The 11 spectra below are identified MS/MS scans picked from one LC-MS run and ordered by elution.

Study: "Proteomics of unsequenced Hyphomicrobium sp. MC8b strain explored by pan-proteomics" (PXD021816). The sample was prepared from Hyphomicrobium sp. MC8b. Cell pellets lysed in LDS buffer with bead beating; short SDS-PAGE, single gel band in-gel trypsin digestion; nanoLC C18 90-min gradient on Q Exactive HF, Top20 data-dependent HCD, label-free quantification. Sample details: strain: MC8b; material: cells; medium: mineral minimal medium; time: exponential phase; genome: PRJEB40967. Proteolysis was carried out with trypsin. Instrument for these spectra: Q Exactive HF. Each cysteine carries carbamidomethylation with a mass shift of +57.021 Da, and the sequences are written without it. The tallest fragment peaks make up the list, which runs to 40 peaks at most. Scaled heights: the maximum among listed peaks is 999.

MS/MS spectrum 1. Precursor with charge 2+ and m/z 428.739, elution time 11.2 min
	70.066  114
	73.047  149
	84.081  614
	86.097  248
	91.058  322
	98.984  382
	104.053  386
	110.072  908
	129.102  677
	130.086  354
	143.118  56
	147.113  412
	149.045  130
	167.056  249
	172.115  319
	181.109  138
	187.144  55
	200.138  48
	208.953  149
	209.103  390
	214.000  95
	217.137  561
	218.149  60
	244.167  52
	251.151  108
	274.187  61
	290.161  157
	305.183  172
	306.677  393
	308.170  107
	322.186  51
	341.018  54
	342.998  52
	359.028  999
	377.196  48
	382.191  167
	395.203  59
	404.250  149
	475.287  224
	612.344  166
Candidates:
1) MLHAVSAK (prob. 99%)
Elemental formula: C37H65N11O10S | Matched intensity: 65% | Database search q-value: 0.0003 | From protein: Phosphomannomutase / phosphoglucomutase (SAMN04488557_4163, A0A1I7NWU2)
Labelled peaks:
84.081  imm K-NH3
86.097  imm L/I
104.053  imm M
110.072  imm H
129.102  y1-H2O
130.086  y1-NH3
147.113  y1
181.109  int. HA-CO
200.138  y2-H2O
209.103  int. HA
217.137  a2
218.149  y2
251.151  int. LH
305.183  y3
306.677  y6²⁺
308.170  int. HAV
322.186  int. LHA
382.191  b3
395.203  int. HAVS
404.250  y4
475.287  y5
612.344  y6

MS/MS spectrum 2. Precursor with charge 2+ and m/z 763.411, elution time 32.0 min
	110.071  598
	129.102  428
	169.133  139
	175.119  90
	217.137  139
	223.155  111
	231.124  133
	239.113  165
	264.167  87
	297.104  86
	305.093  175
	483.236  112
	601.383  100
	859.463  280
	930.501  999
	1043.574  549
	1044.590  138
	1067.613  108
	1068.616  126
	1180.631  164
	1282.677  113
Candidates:
1) IMTHIAEEIRNAK (prob. 90%)
Elemental formula: C65H112N20O20S | Matched intensity: 73% | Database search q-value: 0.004
Labelled peaks:
110.071  imm H
129.102  y1-H2O
217.137  a2
239.113  int. TH
483.236  b4
601.383  y5
859.463  y7
930.501  y8
1043.574  y9
1180.631  y10

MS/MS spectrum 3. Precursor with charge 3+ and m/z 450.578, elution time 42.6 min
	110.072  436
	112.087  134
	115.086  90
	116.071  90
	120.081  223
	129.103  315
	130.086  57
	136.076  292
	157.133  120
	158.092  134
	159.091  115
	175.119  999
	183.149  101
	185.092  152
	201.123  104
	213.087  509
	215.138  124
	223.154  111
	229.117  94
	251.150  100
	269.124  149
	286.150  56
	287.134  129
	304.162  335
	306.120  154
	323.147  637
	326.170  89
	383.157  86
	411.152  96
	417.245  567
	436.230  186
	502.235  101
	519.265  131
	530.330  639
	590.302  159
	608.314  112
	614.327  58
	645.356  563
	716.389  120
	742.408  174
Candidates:
1) ANHITAPDLLER (prob. 99%)
Elemental formula: C58H96N18O19 | Matched intensity: 77% | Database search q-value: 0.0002
Labelled peaks:
110.072  imm H
112.087  imm R-NH3
158.092  a2
175.119  y1
185.092  int. PD-CO
201.123  int. DL-CO
213.087  int. PD
215.138  int. IT
223.154  int. HI-CO
229.117  int. DL
251.150  int. HI
286.150  y2-H2O
287.134  y2-NH3
304.162  y2
306.120  b3-NH3
323.147  b3
326.170  int. PDL
417.245  y3
436.230  b4
519.265  b5-H2O
530.330  y4
590.302  b6-H2O
608.314  b6
645.356  y5
742.408  y6

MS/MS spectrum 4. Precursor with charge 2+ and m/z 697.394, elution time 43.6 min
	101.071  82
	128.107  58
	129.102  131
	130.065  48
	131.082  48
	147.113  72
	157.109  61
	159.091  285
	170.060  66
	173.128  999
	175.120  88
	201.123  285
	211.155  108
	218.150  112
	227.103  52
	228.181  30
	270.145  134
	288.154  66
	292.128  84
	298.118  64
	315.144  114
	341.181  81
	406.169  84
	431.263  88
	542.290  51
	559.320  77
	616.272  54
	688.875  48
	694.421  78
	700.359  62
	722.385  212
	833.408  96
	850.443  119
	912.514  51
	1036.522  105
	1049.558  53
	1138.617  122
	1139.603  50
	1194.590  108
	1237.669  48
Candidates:
1) RVPELVPEEVAR (prob. 90%)
Elemental formula: C61H104N18O19 | Matched intensity: 14% | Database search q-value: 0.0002
Labelled peaks:
157.109  y1-H2O
175.120  y1
228.181  a2
688.875  p-NH3²⁺
694.421  b6
700.359  y6
912.514  y8
1049.558  b9
1138.617  y10
1237.669  y11

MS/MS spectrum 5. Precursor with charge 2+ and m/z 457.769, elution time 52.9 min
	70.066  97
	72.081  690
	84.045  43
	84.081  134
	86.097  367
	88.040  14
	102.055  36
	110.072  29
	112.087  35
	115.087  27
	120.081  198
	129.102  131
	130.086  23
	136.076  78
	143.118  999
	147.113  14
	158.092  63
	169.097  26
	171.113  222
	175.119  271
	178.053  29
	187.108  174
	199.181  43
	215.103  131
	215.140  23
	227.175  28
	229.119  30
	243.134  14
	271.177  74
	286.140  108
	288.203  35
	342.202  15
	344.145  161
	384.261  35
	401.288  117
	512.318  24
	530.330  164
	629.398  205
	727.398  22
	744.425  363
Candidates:
1) AVDVELLR (prob. 99%)
Elemental formula: C40H71N11O13 | Matched intensity: 85% | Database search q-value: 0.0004 | From protein: Probable periplasmic serine endoprotease DegP-like (HYPDE_23893, N0AZB7)
Labelled peaks:
72.081  imm V
84.045  imm E-H2O
86.097  imm L/I
88.040  imm D
102.055  imm E
112.087  imm R-NH3
143.118  a2
158.092  y1-NH3
171.113  b2
175.119  y1
187.108  int. VD-CO
199.181  int. LL-CO
215.103  int. VD
215.140  int. EL-CO
227.175  int. LL
229.119  int. VE
243.134  int. EL
271.177  y2-NH3
286.140  b3
288.203  y2
342.202  int. VEL
344.145  int. DVE
384.261  y3-NH3
401.288  y3
512.318  y4-H2O
530.330  y4
629.398  y5
727.398  y6-NH3
744.425  y6

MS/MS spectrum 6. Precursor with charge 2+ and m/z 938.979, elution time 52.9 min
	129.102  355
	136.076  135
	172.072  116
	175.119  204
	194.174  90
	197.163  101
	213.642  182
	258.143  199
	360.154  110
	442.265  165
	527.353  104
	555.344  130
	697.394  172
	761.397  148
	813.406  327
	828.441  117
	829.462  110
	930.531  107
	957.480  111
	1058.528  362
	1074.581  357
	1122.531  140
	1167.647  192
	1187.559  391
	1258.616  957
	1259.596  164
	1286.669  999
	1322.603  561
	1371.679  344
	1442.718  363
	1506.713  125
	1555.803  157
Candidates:
1) KEIAIAETEMPGLM[+15.9949]ATR (prob. 85%)
2) KEIAIAETEM[+15.9949]PGLMATR (prob. 5%)
Same sequence; the site is what is uncertain.
Elemental formula: C79H137N21O27S2 | Matched intensity: 38% | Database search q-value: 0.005 | From protein: Adenosylhomocysteinase (ahcY, A0A1I7MV39)
Labelled peaks under the best match:
175.119  y1
258.143  b2
442.265  b4
527.353  a5
555.344  b5
697.394  y7-CH4SO
761.397  y7
828.441  y8-CH4SO
957.480  y9-CH4SO
1058.528  y10-CH4SO
1122.531  y10
1322.603  y12
1442.718  y14-CH4SO
1506.713  y14
1555.803  y15-CH4SO

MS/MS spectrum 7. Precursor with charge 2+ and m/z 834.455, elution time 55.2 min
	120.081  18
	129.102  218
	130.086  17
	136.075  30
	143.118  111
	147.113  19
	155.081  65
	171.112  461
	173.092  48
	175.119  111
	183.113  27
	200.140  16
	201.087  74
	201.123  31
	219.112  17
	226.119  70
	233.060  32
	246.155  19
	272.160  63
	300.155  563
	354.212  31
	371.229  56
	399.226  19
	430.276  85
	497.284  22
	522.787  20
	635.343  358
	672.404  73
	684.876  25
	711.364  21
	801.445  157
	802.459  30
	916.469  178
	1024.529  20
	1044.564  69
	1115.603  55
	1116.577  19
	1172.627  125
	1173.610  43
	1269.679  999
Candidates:
1) VAEVPGAKDELEALAR (prob. 99%)
Elemental formula: C72H122N20O25 | Matched intensity: 87% | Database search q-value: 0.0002
Labelled peaks:
143.118  a2
155.081  int. PG
171.112  b2
173.092  int. AE-CO
175.119  y1
200.140  int. AK
201.087  int. AE
226.119  int. PGA
246.155  y2
272.160  a3
300.155  b3
354.212  int. PGAK
371.229  a4
399.226  b4
430.276  y4
522.787  y9²⁺
635.343  y12²⁺
672.404  y6
684.876  y13²⁺
801.445  y7
916.469  y8
1044.564  y9
1115.603  y10
1172.627  y11
1269.679  y12

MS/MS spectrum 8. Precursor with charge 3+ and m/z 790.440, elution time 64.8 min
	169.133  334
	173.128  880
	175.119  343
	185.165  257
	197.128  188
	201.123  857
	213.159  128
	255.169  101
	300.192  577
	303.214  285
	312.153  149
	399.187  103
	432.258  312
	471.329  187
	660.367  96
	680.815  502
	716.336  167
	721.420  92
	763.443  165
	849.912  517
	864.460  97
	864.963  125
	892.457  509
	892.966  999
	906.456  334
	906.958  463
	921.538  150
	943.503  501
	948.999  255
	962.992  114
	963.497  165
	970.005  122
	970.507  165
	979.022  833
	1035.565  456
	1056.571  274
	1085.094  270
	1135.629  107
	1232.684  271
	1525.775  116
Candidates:
1) SIVIATGSDVTRLPGIEIDEKR (prob. 99%)
Elemental formula: C102H177N29O35 | Matched intensity: 62% | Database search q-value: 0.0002
Labelled peaks:
173.128  a2
175.119  y1
185.165  int. IV-CO
201.123  b2
213.159  int. IV
300.192  b3
303.214  y2
432.258  y3
660.367  y5
763.443  y13²⁺
864.460  y15²⁺
864.963  y15²⁺ isotope
892.966  y16²⁺
943.503  b10
970.005  y18-H2O²⁺
970.507  y18-NH3²⁺
979.022  y18²⁺
1035.565  y19²⁺
1056.571  y9
1085.094  y20²⁺

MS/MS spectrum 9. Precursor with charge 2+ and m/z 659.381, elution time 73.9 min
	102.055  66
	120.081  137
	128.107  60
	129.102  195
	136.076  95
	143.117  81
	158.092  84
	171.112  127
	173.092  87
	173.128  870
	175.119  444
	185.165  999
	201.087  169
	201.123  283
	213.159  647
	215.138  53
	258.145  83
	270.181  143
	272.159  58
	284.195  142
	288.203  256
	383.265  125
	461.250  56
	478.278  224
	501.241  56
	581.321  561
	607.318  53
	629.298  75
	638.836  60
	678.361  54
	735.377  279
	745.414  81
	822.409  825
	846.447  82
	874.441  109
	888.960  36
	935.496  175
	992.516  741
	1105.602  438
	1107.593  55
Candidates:
1) VIIGISGAEFGVR (prob. 99%)
Elemental formula: C60H100N16O17 | Matched intensity: 78% | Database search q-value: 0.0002
Labelled peaks:
102.055  imm E
120.081  imm F
143.117  int. IG-CO
158.092  y1-NH3
171.112  int. IG
173.092  int. AE-CO
173.128  int. IS-CO
175.119  y1
185.165  a2
201.087  int. AE
201.123  int. IS
213.159  b2
258.145  int. GIS
284.195  int. IIG
383.265  b4
461.250  y4-NH3
478.278  y4
607.318  y5
678.361  y6
735.377  y7
822.409  y8
935.496  y9
992.516  y10
1105.602  y11

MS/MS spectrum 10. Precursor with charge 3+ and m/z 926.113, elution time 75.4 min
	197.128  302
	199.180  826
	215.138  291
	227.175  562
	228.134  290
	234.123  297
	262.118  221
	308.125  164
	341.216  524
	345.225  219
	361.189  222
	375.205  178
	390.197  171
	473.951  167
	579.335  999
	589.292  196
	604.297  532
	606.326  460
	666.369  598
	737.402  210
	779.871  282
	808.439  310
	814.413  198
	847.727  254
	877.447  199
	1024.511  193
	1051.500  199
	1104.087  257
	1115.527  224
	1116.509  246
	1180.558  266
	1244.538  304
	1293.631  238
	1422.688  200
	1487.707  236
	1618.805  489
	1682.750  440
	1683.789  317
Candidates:
1) ILNFVTGYGEPVELECM[+15.9949]AASPHGIR (prob. 90%)
Elemental formula: C122H190N32O38S2 | Matched intensity: 48% | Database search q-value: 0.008 | From protein: Polyphosphate kinase (ppk, A0A1I7NQ91)
Labelled peaks:
199.180  a2
227.175  b2
341.216  b3
345.225  y3
361.189  int. NFV
375.205  int. LNF
579.335  y5
666.369  y6
737.402  y7
808.439  y8
1051.500  y10-CH4SO
1244.538  y11
1293.631  y12-CH4SO
1618.805  y15-CH4SO

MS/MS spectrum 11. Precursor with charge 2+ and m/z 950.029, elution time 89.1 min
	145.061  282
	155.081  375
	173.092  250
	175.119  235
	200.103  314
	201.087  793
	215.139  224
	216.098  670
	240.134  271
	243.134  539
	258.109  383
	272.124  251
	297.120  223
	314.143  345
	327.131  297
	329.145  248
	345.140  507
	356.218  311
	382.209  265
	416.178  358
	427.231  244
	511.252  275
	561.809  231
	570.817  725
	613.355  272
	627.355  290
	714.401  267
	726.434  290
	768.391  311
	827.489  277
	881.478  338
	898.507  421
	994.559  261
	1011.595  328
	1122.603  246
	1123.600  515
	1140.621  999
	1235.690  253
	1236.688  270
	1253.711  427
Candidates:
1) QANITKELIEIISGAEAV (prob. 90%)
Elemental formula: C83H143N21O29 | Matched intensity: 80% | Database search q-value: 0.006 | From protein: ATP synthase gamma chain (atpG, A0A1I7NTF7)
Labelled peaks:
145.061  int. SG
173.092  int. AE-CO
200.103  b2
201.087  int. AE
215.139  int. IT
216.098  int. SGA
243.134  int. EL
258.109  int. GAE
272.124  int. AEA
297.120  b3-NH3
314.143  b3
329.145  int. GAEA
345.140  int. SGAE
356.218  int. ELI
427.231  b4
511.252  b5-NH3
561.809  b10-H2O²⁺
570.817  b10²⁺
627.355  b11²⁺
768.391  b7-NH3
881.478  b8-NH3
898.507  b8
994.559  b9-NH3
1011.595  b9
1122.603  b10-H2O
1123.600  b10-NH3
1140.621  b10
1235.690  b11-H2O
1236.688  b11-NH3
1253.711  b11